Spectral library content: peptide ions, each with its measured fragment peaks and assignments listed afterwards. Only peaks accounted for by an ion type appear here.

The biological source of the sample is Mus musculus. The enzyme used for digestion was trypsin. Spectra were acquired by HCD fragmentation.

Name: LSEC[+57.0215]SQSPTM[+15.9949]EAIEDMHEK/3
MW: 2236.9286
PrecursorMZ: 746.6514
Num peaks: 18
173.127 226 a(2)
183.112 178 b(2)-H2O
201.124 263 b(2)
376.127 262 internal C[+57.0215]SQ
377.111 277 internal SEC[+57.0215]
413.216 372 y(3)
544.255 347 y(4)
659.284 441 y(5)
723.824 358 y(12)++
767.335 326 y(13)++
767.835 353 y(13)++ 13C
770.315 253 y(6)-H2O
788.331 999 y(6)
901.401 831 y(7)
972.443 759 y(8)
1101.502 311 y(9)
1382.622 257 y(12)-CH4SO
1446.626 358 y(12)
Posterior probability: 98%

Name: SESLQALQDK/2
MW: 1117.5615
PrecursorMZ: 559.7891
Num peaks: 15
129.102 218 y(1)-H2O
189.088 999 a(2)
217.082 905 b(2)
262.139 368 y(2)
286.104 512 b(3)-H2O
304.115 384 b(3)
373.175 368 y(3)-NH3
390.197 374 y(3)
503.282 518 y(4)
574.321 669 y(5)
684.369 269 y(6)-H2O
685.356 841 y(6)-NH3
702.379 808 y(6)
815.463 641 y(7)
902.493 947 y(8)
Posterior probability: 99%

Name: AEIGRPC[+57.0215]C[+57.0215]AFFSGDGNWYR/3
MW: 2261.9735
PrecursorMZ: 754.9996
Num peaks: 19
120.081 933 F immonium
136.076 218 Y immonium
159.091 91 W immonium
172.073 117 internal GN
173.092 195 a(2)
201.087 213 b(2)
508.227 194 b(9)++
524.258 112 y(3)
527.296 133 b(5)
539.174 88 internal C[+57.0215]C[+57.0215]AF
695.327 567 y(5)
867.376 532 y(7)
954.407 999 y(8)
975.413 237 y(16)++
1015.448 392 b(9)
1031.961 317 y(17)++
1101.475 684 y(9)
1134.515 220 a(10)
1162.514 318 b(10)
Posterior probability: 99%